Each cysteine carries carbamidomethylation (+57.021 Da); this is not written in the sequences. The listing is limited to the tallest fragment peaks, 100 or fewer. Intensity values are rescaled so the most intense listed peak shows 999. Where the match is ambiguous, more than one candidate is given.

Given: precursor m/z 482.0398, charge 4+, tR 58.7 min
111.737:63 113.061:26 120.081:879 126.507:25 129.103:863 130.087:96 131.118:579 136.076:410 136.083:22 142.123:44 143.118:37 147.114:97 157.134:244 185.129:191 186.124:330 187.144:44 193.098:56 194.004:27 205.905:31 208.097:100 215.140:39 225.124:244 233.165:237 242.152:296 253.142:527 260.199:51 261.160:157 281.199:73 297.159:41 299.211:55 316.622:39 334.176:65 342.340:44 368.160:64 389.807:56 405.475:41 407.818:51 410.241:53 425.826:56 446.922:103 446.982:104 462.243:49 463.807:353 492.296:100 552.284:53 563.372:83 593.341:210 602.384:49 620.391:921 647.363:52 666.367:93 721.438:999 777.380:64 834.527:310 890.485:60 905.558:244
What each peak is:
mz,ion
147.114,y1 +K
260.199,y2 +L
563.372,y4 +FR
620.391,y5 +G
721.438,y6 +T
834.527,y7 +L
905.558,y8 +A
242.152,b2 +LQ
129.103,y1-H2O
130.087,y1-NH3
225.124,b2-NH3
410.241,b4-NH3
890.485,b8-NH3
157.134,int(LA-CO)
185.129,int(LA)
186.124,int(GK)
187.144,int(LT-CO)
215.140,int(LT)
233.165,int(FL-CO)
261.160,int(FL)
299.211,int(GKL)
334.176,int(LGY)
368.160,int(GYF)
120.081,Imm-F
136.076,Imm-Y
Top hit: LQGKLGYFLALTGFRLK (0.99)
Mods: none
Mass error: +0.1 ppm
Matched intensity: 69%
Species: Homo sapiens
Neutral mass: 1924.130 Da

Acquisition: Species: Homo sapiens. Digestion protease: trypsin. Fragmentation was carried out by HCD.